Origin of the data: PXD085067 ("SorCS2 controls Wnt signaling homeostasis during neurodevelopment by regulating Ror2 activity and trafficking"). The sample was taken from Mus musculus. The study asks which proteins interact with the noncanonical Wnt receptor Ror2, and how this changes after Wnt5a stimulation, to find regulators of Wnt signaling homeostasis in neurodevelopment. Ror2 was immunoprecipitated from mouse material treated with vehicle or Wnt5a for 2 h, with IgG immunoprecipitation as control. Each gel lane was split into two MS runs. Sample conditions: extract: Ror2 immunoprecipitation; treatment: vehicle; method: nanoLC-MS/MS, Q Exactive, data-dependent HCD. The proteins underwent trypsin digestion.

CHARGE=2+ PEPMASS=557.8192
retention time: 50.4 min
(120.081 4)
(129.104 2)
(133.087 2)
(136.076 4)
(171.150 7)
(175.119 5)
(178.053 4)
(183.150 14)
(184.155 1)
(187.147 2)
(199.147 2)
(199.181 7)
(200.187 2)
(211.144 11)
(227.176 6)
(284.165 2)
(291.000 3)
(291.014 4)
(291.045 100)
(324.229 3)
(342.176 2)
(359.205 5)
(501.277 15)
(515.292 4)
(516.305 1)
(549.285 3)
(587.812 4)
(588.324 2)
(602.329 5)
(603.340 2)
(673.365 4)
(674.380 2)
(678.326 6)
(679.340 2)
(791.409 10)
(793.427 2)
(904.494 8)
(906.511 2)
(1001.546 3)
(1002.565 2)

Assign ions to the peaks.
y1	175.119
y4	549.285
y5	678.326
y6	791.409
y7	904.494
y8	1001.546
y8²⁺	501.277
b2	211.144
b3	324.229
a2	183.150
a2 M+1	184.155

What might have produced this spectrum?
{"IPLLEC(cam)LTR": "very high, 99%"}

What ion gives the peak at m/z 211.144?
m/z 211.144 is b2: the first 2 residues (IP), charge 1+.

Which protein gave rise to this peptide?
RB1-inducible coiled-coil protein 1 (Rb1cc1, Q9ESK9), residues 202 to 210.